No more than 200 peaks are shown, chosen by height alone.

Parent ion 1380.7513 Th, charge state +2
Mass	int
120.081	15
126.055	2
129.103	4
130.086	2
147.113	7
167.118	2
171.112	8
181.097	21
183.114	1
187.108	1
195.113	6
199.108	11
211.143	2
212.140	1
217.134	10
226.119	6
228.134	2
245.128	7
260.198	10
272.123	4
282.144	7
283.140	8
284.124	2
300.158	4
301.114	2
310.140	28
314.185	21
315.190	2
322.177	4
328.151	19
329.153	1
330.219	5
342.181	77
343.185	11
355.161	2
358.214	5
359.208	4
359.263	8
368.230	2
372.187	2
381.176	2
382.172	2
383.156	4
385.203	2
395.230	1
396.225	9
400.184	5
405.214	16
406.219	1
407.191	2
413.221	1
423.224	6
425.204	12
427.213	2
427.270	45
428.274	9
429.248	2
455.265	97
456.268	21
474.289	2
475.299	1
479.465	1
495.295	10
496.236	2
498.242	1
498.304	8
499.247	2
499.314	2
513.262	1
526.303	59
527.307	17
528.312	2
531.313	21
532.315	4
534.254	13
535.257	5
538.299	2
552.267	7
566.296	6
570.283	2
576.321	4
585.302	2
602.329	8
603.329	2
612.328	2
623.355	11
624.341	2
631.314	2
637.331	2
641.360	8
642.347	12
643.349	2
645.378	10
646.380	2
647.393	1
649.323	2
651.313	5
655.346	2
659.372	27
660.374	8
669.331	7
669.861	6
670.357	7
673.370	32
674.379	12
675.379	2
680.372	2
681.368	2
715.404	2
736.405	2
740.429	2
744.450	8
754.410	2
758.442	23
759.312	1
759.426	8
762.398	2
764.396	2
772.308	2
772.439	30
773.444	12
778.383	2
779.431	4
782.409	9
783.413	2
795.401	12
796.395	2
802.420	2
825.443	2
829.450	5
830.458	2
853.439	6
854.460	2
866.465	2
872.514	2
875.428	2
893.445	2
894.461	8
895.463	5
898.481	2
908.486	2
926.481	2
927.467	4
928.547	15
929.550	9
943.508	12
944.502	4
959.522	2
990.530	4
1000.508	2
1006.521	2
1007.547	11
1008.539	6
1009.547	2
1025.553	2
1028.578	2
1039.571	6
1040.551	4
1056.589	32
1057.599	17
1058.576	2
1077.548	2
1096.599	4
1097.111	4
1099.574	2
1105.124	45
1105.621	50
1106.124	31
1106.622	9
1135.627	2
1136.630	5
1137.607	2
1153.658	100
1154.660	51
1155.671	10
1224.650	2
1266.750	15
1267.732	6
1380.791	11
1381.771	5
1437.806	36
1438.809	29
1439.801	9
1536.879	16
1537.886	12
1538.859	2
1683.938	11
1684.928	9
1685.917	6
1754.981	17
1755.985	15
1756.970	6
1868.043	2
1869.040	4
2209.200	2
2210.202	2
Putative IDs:
1. (pyro)-QLPTEPPFIAFVGNLPQGLVQGDVIK, confident
Mods: cyclisation to pyroglutamate on the N-terminus
Molecular formula: C130H202N30O36
Theoretical neutral mass: 2759.4898 Da
Matched intensity: 66%
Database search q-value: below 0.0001
Measured neutral mass: 2759.488 Da
Order not fixed by the main ion series: Q1-P3, P7-F8, G13-N14, P16-Q17, G18-L19
Peak labels: 120.081 imm(F), 129.103 y1-18, 130.086 y1-17, 147.113 y1, 260.198 y2, 272.123 int(GDV), 283.140 int(PQG), 301.114 int(QGD), 310.140 int(PTE-18), 322.177 b3, 328.151 int(PTE), 329.153 int(PTE) isotope, 342.181 int(PPF), 343.185 int(PPF) isotope, 358.214 int(PFI), 359.263 y3, 395.230 a4, 396.225 int(LPQG), 400.184 int(VQGD), 405.214 b4-18, 406.219 b4-18 isotope, 423.224 b4, 425.204 int(PTEP), 429.248 int(PFIA), 455.265 int(PPFI), 456.268 int(PPFI) isotope, 474.289 y4, 495.295 int(PQGLV), 526.303 int(PPFIA), 527.307 int(PPFIA) isotope, 528.312 int(PPFIA) 2nd isotope, 531.313 y5, 532.315 y5 isotope, 534.254 b5-18, 535.257 b5-18 isotope, 552.267 b5, 576.321 int(PFIAF), 623.355 int(PQGLVQ), 631.314 b6-18, 641.360 y6-18, 642.347 y6-17, 643.349 y6-17 isotope, 649.323 b6, 659.372 y6, 660.374 y6 isotope, 673.370 int(PPFIAF), 740.429 y7-18, 758.442 y7, 875.428 b8-18, 893.445 b8, 928.547 y9, 929.550 y9 isotope, 1006.521 b9, 1039.571 y10-17, 1077.548 b10, 1096.599 y21-17^2+, 1105.124 y21^2+, 1105.621 y21^2+ isotope, 1106.124 y21^2+ 2nd isotope, 1106.622 y21^2+ 3rd isotope, 1136.630 y11-17, 1153.658 y11, 1154.660 y11 isotope, 1155.671 y11 2nd isotope, 1266.750 y12, 1437.806 y14, 1438.809 y14 isotope, 1439.801 y14 2nd isotope, 1536.879 y15, 1537.886 y15 isotope, 1683.938 y16, 1684.928 y16 isotope, 1754.981 y17, 1755.985 y17 isotope, 1868.043 y18, 1869.040 y18 isotope

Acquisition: This sample is of Drosophila melanogaster origin. The protease here was trypsin. The peptide ions were fragmented by HCD; the mass spectrometer was Q Exactive.